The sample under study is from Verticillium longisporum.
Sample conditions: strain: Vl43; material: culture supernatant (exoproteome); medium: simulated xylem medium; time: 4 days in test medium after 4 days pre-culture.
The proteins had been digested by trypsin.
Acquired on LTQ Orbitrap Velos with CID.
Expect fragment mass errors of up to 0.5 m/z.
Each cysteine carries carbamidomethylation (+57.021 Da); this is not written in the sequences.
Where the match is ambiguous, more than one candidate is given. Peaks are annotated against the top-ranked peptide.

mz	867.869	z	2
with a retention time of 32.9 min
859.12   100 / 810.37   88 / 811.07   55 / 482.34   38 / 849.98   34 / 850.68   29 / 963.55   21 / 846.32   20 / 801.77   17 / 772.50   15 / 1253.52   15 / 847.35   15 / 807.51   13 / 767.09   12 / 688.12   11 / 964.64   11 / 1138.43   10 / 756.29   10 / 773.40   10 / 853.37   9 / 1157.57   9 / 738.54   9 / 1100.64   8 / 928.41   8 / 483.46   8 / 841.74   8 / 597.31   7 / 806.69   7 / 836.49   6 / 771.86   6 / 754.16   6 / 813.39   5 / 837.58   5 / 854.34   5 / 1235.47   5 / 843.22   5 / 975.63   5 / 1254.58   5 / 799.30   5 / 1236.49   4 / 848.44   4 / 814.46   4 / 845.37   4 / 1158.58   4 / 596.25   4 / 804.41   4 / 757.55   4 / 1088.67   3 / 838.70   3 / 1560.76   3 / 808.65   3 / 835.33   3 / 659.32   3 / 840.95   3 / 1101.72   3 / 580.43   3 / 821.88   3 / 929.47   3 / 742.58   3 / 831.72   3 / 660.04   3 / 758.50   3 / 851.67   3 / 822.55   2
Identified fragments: 482.34 (y3); 597.31 (y4); 807.51 (y6); 963.55 (y8); 1100.64 (y9); 1157.57 (y10); 659.32 (y11++); 688.12 (y12++); 738.54 (y13++); 767.09 (y14++); 810.37 (y15++); 772.50 (b8); 928.41 (b10); 1138.43 (b12); 1253.52 (b13); 1560.76 (b15); 580.43 (y4-NH3); 846.32 (y7-H2O); 853.37 (b9-H2O); 1235.47 (b13-H2O); 859.12 (precursor-H2O++); 483.46 (y3 M+1); 773.40 (b8 M+1); 808.65 (y6 M+1); 929.47 (b10 M+1); 964.64 (y8 M+1); 1101.72 (y9 M+1); 1158.58 (y10 M+1); 1254.58 (b13 M+1)
Shortlist:
1. N[Deamidated]SGTGCGHVGPIN[Deamidated]CFR | near certain
Mods: deamidation on N1 and deamidation on N13; Theoretical neutral mass: 1733.7250 Da; Matched intensity: 62%; Bonds covered: 12 of 15; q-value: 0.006; Observed mass: 1733.723 Da; Order not shown by the fragments: V9-G10, P11-I12, C14-F15